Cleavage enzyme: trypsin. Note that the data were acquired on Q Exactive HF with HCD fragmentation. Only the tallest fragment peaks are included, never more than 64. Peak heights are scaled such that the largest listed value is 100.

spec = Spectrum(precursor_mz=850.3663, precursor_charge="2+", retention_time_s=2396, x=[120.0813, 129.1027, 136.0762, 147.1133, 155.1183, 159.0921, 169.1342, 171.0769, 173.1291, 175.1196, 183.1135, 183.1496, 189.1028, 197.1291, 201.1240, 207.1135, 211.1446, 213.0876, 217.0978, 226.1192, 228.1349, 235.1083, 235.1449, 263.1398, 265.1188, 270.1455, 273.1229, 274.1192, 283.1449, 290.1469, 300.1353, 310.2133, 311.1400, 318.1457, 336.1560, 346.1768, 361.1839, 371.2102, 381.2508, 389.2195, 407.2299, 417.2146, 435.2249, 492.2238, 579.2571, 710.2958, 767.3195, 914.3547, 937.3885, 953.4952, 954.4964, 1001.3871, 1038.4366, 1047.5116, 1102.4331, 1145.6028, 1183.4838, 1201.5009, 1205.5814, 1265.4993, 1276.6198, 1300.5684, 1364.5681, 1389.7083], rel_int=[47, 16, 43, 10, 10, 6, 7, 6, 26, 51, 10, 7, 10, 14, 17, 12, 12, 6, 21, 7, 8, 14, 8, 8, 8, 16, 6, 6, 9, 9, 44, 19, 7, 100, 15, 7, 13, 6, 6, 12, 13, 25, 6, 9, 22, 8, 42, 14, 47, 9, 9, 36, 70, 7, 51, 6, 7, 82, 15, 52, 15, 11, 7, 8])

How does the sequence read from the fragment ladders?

With m/z 850.3663 and charge 2+, the precursor has a neutral mass of 1698.718 Da.

y series, C-terminal residue first, counted from water plus a proton (19.018):
y1 175.1196: +156.1018 = R
y2 290.1469: +115.0273 = D
y3 361.1839: +71.0370 = A
y4 492.2238: +131.0399 = M
y5 579.2571: +87.0333 = S
y6 710.2958: +131.0387 = M
y7 767.3195: +57.0237 = G
y8 914.3547: +147.0352 = M(+15.99)
y9 1001.3871: +87.0324 = S
y10 1102.4331: +101.0460 = T
y11 1265.4993: +163.0662 = Y
y12 1364.5681: +99.0688 = V
The last y ion falls 335.16 short of MH+, which corresponds to residues not identified by this step

b ions, from the N-terminus, starting at a proton (1.007):
b2 235.1083: +234.1010 = tentatively A + Y, or F + S, or H + P, order unknown
b3 336.1560: +101.0477 = T
b4 435.2249: +99.0689 = V

What the steps support is (234.1010 Da)TVYTSM[Oxidation]GMSMADR; they leave the rest open.

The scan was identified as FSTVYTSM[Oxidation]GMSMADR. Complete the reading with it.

234.1010 Da is FS, whose residues add up to 234.100.
Its calculated mass is 1698.705 Da, and the precursor gives 1698.718.

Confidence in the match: 99%
Ions assigned: 318.15 = b3-H2O | 1201.50 = y11-CH4SO | 1038.44 = y10-CH4SO | 1265.50 = y11 | 175.12 = y1 | 1102.43 = y10 | 120.08 = immonium F | 937.39 = y9-CH4SO | 136.08 = immonium Y | 767.32 = y7 | 1001.39 = y9 | 173.13 = int. TV-CO | 417.21 = b4-H2O | 579.26 = y5 | 217.10 = b2-H2O | 201.12 = int. TV | 336.16 = b3 | 914.35 = y8 | 235.11 = b2 | 407.23 = a4 | 361.18 = y3 | 207.11 = a2 | 1300.57 = y12-CH4SO | 183.11 = int. TV-H2O | 290.15 = y2 | 492.22 = y4 | 235.14 = int. VY-CO | 263.14 = int. VY | 710.30 = y6 | 265.12 = int. YT | 1364.57 = y12 | 273.12 = y2-NH3 | 435.22 = b4